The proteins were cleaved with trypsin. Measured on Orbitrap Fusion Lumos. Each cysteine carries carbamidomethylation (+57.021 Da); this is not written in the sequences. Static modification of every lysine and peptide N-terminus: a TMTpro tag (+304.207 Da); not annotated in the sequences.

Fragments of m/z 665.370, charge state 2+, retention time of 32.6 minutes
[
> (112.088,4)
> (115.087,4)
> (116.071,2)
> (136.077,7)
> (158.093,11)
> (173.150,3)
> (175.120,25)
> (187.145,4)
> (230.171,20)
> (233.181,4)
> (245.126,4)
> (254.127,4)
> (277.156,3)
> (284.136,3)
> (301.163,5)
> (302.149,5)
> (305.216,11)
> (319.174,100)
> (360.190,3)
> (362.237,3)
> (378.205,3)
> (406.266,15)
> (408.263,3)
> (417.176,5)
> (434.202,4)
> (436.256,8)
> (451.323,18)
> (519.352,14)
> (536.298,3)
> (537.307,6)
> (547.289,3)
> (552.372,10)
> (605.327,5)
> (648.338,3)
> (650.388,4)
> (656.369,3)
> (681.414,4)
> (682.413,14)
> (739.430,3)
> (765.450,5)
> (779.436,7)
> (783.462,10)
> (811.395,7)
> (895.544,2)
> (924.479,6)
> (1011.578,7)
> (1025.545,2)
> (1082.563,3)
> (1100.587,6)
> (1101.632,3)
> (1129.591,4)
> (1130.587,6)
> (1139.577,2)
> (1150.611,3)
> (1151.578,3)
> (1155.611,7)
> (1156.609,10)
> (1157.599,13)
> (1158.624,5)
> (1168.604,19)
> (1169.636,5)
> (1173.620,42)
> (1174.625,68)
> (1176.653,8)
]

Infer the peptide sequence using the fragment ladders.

Precursor: m/z 665.370; charge: 2+; neutral mass: 1328.725 Da.

Here is the y series, read from the C-terminus and starting from water plus a proton (19.018):
y1 175.120: +156.102 = R
y3 319.174: +144.054 = a mass that would fit G + S
y4 434.202: +115.028 = D
y5 547.289: +113.087 = L/I
y6 648.338: +101.049 = T
y7 811.395: +163.057 = Y
y8 924.479: +113.084 = L/I
Gap from the last y ion to MH+: 405.25 = T with the terminal +304.21

b series, read from the N-terminus, beginning at a proton (1.007):
b1 406.266: +405.259 = T with the terminal +304.21
b2 519.352: +113.086 = L/I
b3 682.413: +163.061 = Y
b4 783.462: +101.049 = T
b6 1011.578: +228.116 = a mass that would fit D + L/I, or E + V
Remaining mass between the last b ion and MH+ - H2O: 300.14 = an unresolved gap

Result: TLYTLD<144.054>R, incomplete where a mass is shown. L = Leu or Ile.

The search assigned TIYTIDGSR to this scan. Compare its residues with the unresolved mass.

The gap of 144.054 is GS, calculated 144.053.
Whole peptide: calculated 1328.726 Da, measured 1328.725.

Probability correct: 0.99
Labelled peaks:
175.12 → y1
319.17 → y3
434.20 → y4
547.29 → y5
648.34 → y6
811.40 → y7
924.48 → y8
406.27 → b1
519.35 → b2
682.41 → b3
783.46 → b4
1011.58 → b6
1155.61 → b8
158.09 → y1-NH3
245.13 → y2-NH3
301.16 → y3-H2O
302.15 → y3-NH3
417.18 → y4-NH3
765.45 → b4-H2O
656.37 → p-H2O++
277.16 → internal IY
378.21 → internal IYT
112.09 → imm(R-NH3)
136.08 → imm(Y)
305.22 → whole tag
1156.61 → b8 isotope